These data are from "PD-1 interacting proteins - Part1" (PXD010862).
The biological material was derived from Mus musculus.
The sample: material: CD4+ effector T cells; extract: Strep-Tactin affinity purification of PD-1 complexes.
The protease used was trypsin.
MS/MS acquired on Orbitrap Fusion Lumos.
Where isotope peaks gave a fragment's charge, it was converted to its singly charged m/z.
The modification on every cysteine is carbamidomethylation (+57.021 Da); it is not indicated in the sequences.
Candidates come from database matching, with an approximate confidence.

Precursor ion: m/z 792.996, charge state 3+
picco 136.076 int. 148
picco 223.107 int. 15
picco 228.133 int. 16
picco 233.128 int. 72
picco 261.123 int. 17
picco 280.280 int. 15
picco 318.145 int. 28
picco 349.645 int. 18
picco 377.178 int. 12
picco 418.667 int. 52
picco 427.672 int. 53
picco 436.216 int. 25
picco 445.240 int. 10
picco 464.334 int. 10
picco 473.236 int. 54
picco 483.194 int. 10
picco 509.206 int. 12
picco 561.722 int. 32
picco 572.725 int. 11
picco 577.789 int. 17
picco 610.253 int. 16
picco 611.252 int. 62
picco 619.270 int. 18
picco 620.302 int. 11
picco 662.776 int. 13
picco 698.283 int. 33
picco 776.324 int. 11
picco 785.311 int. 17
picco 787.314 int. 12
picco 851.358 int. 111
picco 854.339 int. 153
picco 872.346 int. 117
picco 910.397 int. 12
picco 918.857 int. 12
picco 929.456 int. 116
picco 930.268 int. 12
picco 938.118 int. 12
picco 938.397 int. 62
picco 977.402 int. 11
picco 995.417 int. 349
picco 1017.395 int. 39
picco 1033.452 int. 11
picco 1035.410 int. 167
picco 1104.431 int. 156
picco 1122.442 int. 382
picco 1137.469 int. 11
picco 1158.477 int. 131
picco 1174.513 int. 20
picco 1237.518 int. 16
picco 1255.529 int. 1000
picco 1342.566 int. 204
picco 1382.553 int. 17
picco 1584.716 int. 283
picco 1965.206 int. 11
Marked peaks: 377.178 y3+ +SS(+27.99)R, 851.358 y8+, 938.397 y9+ +S, 995.417 y10+ +G, 1158.477 y11+ +Y, 1255.529 y12+ +P, 1342.566 y13+ +S, 483.194 b6+, 611.252 b7+ +Q, 698.283 b8+ +S, 349.645 b8++, 785.311 b9+ +S, 872.346 b10+ +S, 1035.410 b11+ +Y, 1122.442 b12+ +S, 561.722 b12++, 610.253 b13++ +P, 1382.553 b14+ +Y, 776.324 y7-H2O+, 977.402 y10-H2O+, 1237.518 y12-H2O+, 619.270 y12-H2O++, 662.776 y13-H2O++, 854.339 b10-H2O+, 427.672 b10-H2O++, 1017.395 b11-H2O+, 509.206 b11-H2O++, 1104.431 b12-H2O+, 787.314 parent-NH3+++, 233.128 internal-PY-CO, 261.123 internal-PY, 318.145 internal-PYG, 136.076 immonium Y
Best hit: HGSGSGQSSSYSPYGSGSGWSSS(+27.99)R, less likely / HGSGSGQSSSYSPYGSGSGWSS(+27.99)SR, less likely / HGSGSGQSSSYSPYGSGS(+27.99)GWSSSR, less likely
The site of the modification is ambiguous.
Source protein: Hornerin (HRNR, Q86YZ3) | Organism: Homo sapiens | Neutral mass: 2375.966 Da